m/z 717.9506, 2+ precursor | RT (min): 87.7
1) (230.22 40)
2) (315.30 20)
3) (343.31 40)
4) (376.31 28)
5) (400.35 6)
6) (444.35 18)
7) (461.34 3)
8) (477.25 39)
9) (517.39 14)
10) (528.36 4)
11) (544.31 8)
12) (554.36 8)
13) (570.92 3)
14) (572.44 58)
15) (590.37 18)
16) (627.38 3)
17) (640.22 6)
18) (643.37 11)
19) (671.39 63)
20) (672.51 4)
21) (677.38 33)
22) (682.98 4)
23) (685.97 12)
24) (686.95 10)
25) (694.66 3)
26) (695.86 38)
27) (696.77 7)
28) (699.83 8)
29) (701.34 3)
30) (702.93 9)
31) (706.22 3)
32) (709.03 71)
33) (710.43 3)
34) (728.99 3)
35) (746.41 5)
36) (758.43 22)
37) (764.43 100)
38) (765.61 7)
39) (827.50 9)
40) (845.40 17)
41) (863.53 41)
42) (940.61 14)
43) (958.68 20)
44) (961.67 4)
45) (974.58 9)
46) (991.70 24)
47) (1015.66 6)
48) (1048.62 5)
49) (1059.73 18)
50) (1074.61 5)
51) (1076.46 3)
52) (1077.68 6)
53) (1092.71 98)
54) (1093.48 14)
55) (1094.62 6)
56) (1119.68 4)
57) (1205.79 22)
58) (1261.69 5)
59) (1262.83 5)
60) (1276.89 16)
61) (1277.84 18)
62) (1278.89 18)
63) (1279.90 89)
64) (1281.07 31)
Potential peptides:
1. (tmt)-ITQVSSLTK(tmt) 99%
Matched intensity: 65%
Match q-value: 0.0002
Observed mass: 1433.887 Da
Fragment ions: 764.43 y_5 | 1092.71 y_8 | 709.03 p-H2O++ | 671.39 b_4 | 572.44 b_3 | 863.53 y_6 | 343.31 b_1 | 477.25 y_2 | 677.38 y_4 | 376.31 y_1 | 991.70 y_7 | 758.43 b_5 | 958.68 b_7 | 315.30 a_1 | 1059.73 b_8 | 590.37 y_3 | 444.35 b_2 | 845.40 b_6 | 940.61 b_7-H2O | 643.37 a_4 | 974.58 y_7-NH3 | 827.50 b_6-H2O | 554.36 b_3-H2O | 544.31 a_3 | 765.61 y_5 M+1 | 1074.61 y_8-H2O | 746.41 y_5-H2O | 672.51 b_4 M+1

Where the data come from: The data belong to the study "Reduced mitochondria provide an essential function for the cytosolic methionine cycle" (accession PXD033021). The sample is from Paratrimastix pyriformis. The peptides result from digestion with trypsin. Spectra from Orbitrap Fusion, fragmentation method CID. Expect fragment mass errors of up to 0.5 m/z.